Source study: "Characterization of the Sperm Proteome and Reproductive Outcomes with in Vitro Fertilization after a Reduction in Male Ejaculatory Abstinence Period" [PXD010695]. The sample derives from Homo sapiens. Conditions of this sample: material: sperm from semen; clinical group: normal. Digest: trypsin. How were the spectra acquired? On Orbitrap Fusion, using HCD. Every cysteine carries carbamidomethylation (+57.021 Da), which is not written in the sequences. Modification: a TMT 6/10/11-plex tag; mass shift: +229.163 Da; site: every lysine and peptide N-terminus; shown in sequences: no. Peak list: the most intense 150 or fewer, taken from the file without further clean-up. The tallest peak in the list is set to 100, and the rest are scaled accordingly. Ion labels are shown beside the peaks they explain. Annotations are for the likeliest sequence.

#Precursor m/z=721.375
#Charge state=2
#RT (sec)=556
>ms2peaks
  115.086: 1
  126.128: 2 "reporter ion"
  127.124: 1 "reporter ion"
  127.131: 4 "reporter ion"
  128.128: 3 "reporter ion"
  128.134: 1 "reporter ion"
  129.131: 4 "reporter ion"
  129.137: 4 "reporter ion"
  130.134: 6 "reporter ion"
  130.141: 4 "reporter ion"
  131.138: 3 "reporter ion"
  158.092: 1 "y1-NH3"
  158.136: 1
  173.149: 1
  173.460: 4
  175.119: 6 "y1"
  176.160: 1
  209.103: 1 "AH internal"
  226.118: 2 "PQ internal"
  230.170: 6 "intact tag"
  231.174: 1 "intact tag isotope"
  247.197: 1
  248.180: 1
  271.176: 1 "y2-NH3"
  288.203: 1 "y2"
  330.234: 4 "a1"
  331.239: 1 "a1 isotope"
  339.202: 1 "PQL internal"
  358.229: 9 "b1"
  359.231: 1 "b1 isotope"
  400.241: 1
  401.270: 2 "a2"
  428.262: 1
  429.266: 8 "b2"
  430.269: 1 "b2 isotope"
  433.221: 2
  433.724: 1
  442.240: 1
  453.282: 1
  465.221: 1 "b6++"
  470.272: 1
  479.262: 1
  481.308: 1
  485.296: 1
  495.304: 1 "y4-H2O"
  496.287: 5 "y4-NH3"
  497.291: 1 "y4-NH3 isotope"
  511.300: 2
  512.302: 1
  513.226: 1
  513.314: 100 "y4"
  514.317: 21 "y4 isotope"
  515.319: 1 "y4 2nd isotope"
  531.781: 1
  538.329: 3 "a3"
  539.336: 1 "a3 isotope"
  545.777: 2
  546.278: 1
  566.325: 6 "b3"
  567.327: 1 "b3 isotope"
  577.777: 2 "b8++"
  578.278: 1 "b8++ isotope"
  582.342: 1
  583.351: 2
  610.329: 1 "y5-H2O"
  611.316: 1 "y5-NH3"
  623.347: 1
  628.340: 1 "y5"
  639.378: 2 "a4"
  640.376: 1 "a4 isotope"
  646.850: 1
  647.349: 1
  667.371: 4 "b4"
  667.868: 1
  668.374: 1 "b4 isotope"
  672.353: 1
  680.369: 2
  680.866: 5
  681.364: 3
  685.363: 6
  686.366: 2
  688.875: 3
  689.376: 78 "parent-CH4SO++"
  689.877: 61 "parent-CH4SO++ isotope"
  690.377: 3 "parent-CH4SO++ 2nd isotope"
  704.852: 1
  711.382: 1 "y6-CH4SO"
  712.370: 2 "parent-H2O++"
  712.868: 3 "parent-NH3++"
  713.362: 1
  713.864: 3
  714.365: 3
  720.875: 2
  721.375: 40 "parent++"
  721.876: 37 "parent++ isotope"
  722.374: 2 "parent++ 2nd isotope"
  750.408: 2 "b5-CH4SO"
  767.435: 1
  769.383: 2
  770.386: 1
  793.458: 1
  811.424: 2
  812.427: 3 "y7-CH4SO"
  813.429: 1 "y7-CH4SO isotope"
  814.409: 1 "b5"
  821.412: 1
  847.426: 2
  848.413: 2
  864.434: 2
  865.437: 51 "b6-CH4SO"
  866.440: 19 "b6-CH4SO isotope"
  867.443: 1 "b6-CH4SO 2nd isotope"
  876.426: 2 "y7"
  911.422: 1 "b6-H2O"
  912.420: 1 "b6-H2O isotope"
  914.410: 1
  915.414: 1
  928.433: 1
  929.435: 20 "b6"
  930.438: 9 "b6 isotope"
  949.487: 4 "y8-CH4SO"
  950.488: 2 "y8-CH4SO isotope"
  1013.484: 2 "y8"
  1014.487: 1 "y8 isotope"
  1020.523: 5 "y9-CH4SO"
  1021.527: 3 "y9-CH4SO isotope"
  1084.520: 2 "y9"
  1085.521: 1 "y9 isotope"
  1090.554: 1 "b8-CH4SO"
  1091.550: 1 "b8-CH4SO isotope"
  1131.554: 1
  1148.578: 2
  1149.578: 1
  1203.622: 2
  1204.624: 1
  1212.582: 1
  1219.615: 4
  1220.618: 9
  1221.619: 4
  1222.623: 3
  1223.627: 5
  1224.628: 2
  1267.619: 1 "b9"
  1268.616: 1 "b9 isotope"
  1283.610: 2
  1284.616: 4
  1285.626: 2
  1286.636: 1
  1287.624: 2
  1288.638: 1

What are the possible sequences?
1. QAHTM[+15.9949]DPQLR: very strong, 99%

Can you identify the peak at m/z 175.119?
m/z 175.119 is identified as y1, representing the last residue (R), charge 1+.

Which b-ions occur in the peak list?
b1, b2, b3, b4, b5, b6, b8 and b9.

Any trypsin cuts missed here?
Missed sites: 0.

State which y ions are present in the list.
y1, y2, y4, y5, y7, y8 and y9.